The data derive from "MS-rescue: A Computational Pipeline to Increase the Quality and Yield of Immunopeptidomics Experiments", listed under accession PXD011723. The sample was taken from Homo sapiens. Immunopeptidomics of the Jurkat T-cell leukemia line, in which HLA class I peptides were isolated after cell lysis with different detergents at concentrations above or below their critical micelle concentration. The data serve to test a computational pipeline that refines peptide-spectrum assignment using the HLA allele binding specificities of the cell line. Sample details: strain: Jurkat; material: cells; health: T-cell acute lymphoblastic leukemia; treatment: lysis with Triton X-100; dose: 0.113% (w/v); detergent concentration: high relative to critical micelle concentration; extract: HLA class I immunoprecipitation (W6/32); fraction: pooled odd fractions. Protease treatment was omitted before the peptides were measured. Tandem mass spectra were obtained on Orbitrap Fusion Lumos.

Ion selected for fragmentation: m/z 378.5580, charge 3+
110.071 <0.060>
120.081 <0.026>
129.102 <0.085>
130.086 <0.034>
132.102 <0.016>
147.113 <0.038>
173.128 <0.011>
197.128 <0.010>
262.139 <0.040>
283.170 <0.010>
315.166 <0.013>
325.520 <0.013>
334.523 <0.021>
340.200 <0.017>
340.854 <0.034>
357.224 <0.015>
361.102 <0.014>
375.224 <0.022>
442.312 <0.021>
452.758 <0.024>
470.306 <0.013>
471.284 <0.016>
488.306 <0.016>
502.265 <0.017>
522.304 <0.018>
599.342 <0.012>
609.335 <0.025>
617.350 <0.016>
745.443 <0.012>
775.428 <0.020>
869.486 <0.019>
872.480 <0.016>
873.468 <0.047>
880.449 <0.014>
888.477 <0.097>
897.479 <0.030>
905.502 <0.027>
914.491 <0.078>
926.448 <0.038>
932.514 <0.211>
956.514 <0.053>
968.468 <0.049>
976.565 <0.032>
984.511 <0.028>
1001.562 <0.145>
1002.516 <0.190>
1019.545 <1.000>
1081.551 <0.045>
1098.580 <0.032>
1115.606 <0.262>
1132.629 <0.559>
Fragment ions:
y1 +K 147.113
y2 +D 262.139
y3 +L 375.224
y4 +I 488.306
y5 +E 617.350
y6 +K 745.443
y1-H2O 129.102
y1-NH3 130.086
y4-NH3 471.284
y5-H2O 599.342
b5-NH3++ 315.166
parent-CH4SO+++ 357.224
Top candidate: KLM[+15.9949]KEILDK
Est. probability: 0.90
Mods: oxidation on M3; Elemental formula: C50H92N12O15S; Precursor mass error: -0.4 ppm; Matched intensity: 9%; Bond coverage: 6 of 8; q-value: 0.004